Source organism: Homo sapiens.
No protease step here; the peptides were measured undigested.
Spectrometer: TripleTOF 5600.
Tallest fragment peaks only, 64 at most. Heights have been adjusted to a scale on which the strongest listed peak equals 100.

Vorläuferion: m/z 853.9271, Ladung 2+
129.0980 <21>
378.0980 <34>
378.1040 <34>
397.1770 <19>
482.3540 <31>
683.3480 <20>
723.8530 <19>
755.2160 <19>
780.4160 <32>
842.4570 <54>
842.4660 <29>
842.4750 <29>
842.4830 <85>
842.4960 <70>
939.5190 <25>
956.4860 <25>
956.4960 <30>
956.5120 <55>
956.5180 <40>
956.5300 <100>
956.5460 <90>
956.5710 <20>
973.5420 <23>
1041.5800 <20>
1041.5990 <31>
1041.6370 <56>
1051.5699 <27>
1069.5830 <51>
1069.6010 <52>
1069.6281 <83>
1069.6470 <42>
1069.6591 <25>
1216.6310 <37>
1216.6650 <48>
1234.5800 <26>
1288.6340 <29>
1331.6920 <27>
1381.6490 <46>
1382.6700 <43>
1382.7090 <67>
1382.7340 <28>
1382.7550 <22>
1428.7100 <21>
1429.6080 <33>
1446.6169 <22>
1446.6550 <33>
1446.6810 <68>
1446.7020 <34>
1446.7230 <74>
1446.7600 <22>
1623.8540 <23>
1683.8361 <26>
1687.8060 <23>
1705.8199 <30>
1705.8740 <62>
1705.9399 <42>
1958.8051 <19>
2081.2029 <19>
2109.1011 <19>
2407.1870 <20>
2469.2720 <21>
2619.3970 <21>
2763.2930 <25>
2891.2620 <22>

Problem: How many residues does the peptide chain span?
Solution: Residues: 15.

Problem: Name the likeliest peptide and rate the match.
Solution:
* IVLRGSTDNLM[Oxidation]DDIE [99%]

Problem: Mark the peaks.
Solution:
* 482.3540 = b4+
* 723.8530 = b13++
* 780.4160 = b14++
* 842.4750 = b8+
* 939.5190 = b9-NH3+
* 956.5180 = b9+
* 1041.5990 = a10+
* 1051.5699 = b10-H2O+
* 1069.6010 = b10+
* 1216.6310 = b11+
* 1331.6920 = b12+
* 1382.7090 = b13-CH4SO+
* 1428.7100 = b13-H2O+
* 1446.6810 = b13+